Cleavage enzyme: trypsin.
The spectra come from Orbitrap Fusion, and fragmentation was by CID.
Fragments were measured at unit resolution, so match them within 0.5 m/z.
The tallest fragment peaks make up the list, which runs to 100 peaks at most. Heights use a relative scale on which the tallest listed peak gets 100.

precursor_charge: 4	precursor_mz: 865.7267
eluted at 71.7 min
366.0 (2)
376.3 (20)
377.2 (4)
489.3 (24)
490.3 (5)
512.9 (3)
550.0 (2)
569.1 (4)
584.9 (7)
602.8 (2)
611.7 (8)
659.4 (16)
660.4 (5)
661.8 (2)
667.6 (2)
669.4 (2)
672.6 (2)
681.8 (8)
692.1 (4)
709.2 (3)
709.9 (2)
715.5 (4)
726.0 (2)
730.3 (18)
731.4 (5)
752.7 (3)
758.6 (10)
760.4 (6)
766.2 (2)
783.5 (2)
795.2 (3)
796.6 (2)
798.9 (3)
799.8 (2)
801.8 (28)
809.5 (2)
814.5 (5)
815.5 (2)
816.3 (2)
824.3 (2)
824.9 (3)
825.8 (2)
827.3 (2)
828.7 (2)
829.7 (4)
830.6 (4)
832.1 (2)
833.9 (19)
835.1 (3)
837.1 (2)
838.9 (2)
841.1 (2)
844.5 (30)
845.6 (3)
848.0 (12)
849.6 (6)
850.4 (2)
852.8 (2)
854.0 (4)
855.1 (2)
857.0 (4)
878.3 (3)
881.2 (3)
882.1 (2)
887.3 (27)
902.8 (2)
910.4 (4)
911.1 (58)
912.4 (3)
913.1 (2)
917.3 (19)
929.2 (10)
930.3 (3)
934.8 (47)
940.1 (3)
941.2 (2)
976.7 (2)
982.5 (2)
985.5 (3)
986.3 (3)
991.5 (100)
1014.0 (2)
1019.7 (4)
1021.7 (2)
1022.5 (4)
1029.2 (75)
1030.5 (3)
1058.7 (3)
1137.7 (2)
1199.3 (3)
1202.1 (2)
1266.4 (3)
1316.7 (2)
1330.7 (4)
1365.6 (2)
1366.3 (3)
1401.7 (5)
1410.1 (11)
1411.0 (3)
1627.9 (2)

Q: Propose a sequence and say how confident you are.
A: (+229.16)-VTRPQELDLTHQGQPITEEEQAAK(+42.01)LK(+229.16) (confidence 99%)

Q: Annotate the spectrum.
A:
m/z 376.3: y1
m/z 377.2: y1 M+1
m/z 489.3: y2
m/z 490.3: y2 M+1
m/z 659.4: y3
m/z 660.4: y3 M+1
m/z 681.8: b16+++
m/z 730.3: y4
m/z 731.4: y4 M+1
m/z 758.6: b18+++
m/z 801.8: b19+++ or y5
m/z 887.3: b21+++
m/z 911.1: b22+++
m/z 917.3: b14++
m/z 934.8: b23+++
m/z 991.5: b24+++
m/z 1029.2: b25+++
m/z 1058.7: y7
m/z 1316.7: y9
m/z 1627.9: y12

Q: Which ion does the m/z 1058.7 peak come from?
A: The ion y7 accounts for m/z 1058.7: the last 7 residues (EQAAKLK), charge 1+.

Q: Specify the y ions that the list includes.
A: y1, y2, y3, y4, y7, y9 and y12.

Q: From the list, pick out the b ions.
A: b14, b16, b18, b21, b22, b23, b24 and b25.

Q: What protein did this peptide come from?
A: Ras-associated and pleckstrin homology domains-containing protein 1 (RAPH1, Q70E73), residues 227 to 252.